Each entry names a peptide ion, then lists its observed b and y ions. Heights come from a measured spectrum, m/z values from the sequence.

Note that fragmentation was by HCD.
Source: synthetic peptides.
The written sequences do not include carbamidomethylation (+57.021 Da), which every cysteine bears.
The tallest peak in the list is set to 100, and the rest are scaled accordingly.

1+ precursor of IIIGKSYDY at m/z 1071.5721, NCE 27
peak 227.175 62.0 b2
peak 297.108 10.0 y2
peak 340.259 23.0 b3
peak 397.281 17.0 b4
peak 525.376 35.0 b5
peak 612.408 62.0 b6
peak 675.298 30.0 y5
peak 732.320 100.0 y6
peak 775.471 32.0 b7
peak 845.404 90.0 y7
peak 890.498 85.0 b8
peak 958.488 12.0 y8

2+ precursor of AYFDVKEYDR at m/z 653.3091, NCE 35
peak 175.119 67.0 y1
peak 235.108 82.0 b2
peak 290.146 6.0 y2
peak 355.677 18.0 y5++
peak 382.176 7.0 b3
peak 405.211 28.0 y6++
peak 453.209 36.0 y3
peak 462.725 17.0 y7++
peak 497.203 18.0 b4
peak 536.259 53.0 y8++
peak 582.252 72.0 y4
peak 596.271 3.0 b5
peak 617.791 20.0 y9++
peak 710.347 100.0 y5
peak 809.415 73.0 y6
peak 853.409 2.0 b7
peak 924.442 88.0 y7
peak 1071.510 85.0 y8
peak 1234.574 3.0 y9

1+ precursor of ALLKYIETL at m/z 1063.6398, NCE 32
peak 185.128 35.0 b2
peak 298.213 38.0 b3
peak 426.307 23.0 b4
peak 589.371 100.0 b5
peak 702.455 35.0 b6
peak 766.435 19.0 y6
peak 831.497 26.0 b7
peak 879.519 7.0 y7
peak 932.545 9.0 b8

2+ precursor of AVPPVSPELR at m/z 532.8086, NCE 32
peak 171.113 2.0 b2
peak 288.203 6.0 y2
peak 399.229 18.0 y7++
peak 447.756 100.0 y8++
peak 514.298 2.0 y4
peak 601.330 7.0 y5
peak 700.399 4.0 y6
peak 797.452 14.0 y7
peak 894.504 5.0 y8

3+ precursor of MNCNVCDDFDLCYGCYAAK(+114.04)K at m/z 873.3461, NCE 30
peak 147.113 15.0 y1
peak 246.091 24.0 b2
peak 389.251 44.0 y2
peak 406.121 17.0 b3
peak 427.713 5.0 y6++
peak 456.224 2.0 y7++
peak 460.288 42.0 y3
peak 520.164 13.0 b4
peak 531.325 37.0 y4
peak 537.755 8.0 y8++
peak 617.771 9.0 y9++
peak 619.233 43.0 b5
peak 674.313 6.0 y10++
peak 694.388 34.0 y5
peak 779.263 7.0 b6
peak 805.361 3.0 y12++
peak 854.419 27.0 y6
peak 894.290 6.0 b7
peak 911.440 100.0 y7
peak 920.387 4.0 y14++
peak 1000.403 17.0 y15++
peak 1009.317 12.0 b8
peak 1049.937 6.0 y16++
peak 1074.504 68.0 y8
peak 1106.958 3.0 y17++
peak 1156.386 3.0 b9
peak 1186.974 3.0 y18++
peak 1234.534 45.0 y9
peak 1271.413 19.0 b10
peak 1347.618 11.0 y10
peak 1462.645 9.0 y11
peak 1724.741 2.0 y13

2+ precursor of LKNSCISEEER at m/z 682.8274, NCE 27
peak 175.119 7.0 y1
peak 242.186 42.0 b2
peak 304.162 17.0 y2
peak 356.229 15.0 b3
peak 433.204 7.0 y3
peak 443.261 5.0 b4
peak 562.247 7.0 y4
peak 603.292 6.0 b5
peak 626.285 48.0 y10++
peak 649.279 29.0 y5
peak 716.376 9.0 b6
peak 762.363 14.0 y6
peak 803.408 2.0 b7
peak 922.393 16.0 y7
peak 932.451 2.0 b8
peak 1009.425 31.0 y8
peak 1061.493 8.0 b9
peak 1123.468 100.0 y9
peak 1190.536 3.0 b10

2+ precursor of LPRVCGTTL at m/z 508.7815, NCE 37
peak 132.102 93.0 y1
peak 211.144 5.0 b2
peak 233.150 100.0 y2
peak 313.676 8.0 b5++
peak 342.187 3.0 b6++
peak 367.245 26.0 b3
peak 392.710 4.0 b7++
peak 466.314 15.0 b4
peak 626.344 26.0 b5
peak 683.366 68.0 b6
peak 784.413 68.0 b7
peak 806.419 14.0 y7
peak 885.461 36.0 b8
peak 903.472 60.0 y8

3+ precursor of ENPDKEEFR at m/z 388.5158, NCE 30
peak 175.119 21.0 y1
peak 226.119 9.0 y3++
peak 244.093 6.0 b2
peak 322.187 64.0 y2
peak 354.687 22.0 y5++
peak 412.201 38.0 y6++
peak 451.230 40.0 y3
peak 460.727 100.0 y7++
peak 517.749 2.0 y8++
peak 580.273 64.0 y4
peak 708.367 51.0 y5
peak 823.394 60.0 y6
peak 920.447 1.0 y7

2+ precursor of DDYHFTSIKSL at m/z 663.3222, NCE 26
peak 110.071 16.7 Imm-H
peak 132.102 9.4 y1
peak 219.134 80.2 y2
peak 231.061 5.2 b2
peak 347.229 61.5 y3
peak 394.124 2.1 b3
peak 460.313 8.3 y4
peak 466.764 40.6 y8++
peak 531.183 50.0 b4
peak 547.345 10.4 y5
peak 548.295 62.5 y9++
peak 554.259 10.4 b9++
peak 597.775 100.0 b10++
peak 605.809 16.7 y10++
peak 648.393 27.1 y6
peak 678.252 37.5 b5
peak 779.299 31.2 b6
peak 795.461 37.5 y7
peak 866.332 35.4 b7
peak 932.520 14.6 y8
peak 979.416 51.0 b8
peak 1095.583 2.1 y9
peak 1107.510 30.2 b9

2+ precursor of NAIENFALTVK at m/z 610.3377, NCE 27
peak 147.113 5.0 y1
peak 186.087 55.0 b2
peak 246.181 4.0 y2
peak 299.171 43.0 b3
peak 347.229 13.0 y3
peak 428.214 4.0 b4
peak 460.313 8.0 y4
peak 517.798 8.0 y9++
peak 531.350 11.0 y5
peak 553.316 1.0 y10++
peak 678.419 11.0 y6
peak 689.325 1.0 b6
peak 792.461 35.0 y7
peak 921.504 100.0 y8
peak 1034.588 55.0 y9
peak 1105.625 2.0 y10

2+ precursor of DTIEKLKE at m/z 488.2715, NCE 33
peak 148.060 43.0 y1
peak 217.082 60.0 b2
peak 276.155 59.0 y2
peak 323.692 1.0 y5++
peak 330.166 9.0 b3
peak 380.234 32.0 y6++
peak 389.239 31.0 y3
peak 414.745 3.0 b7++
peak 430.758 21.0 y7++
peak 459.209 12.0 b4
peak 517.334 51.0 y4
peak 587.304 3.0 b5
peak 646.377 100.0 y5
peak 700.388 15.0 b6
peak 759.461 53.0 y6
peak 828.483 3.0 b7
peak 860.509 3.0 y7

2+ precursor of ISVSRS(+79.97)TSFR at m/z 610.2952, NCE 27
peak 175.119 75.0 y1
peak 201.123 18.0 b2
peak 322.187 43.0 y2
peak 409.219 42.0 y3
peak 460.703 41.0 y7++
peak 510.267 100.0 y4
peak 543.325 48.0 b5
peak 553.753 100.0 y9++
peak 677.265 18.0 y5
peak 710.323 27.0 b6
peak 898.403 19.0 b8
peak 920.399 23.0 y7
peak 1019.467 19.0 y8
peak 1045.471 18.0 b9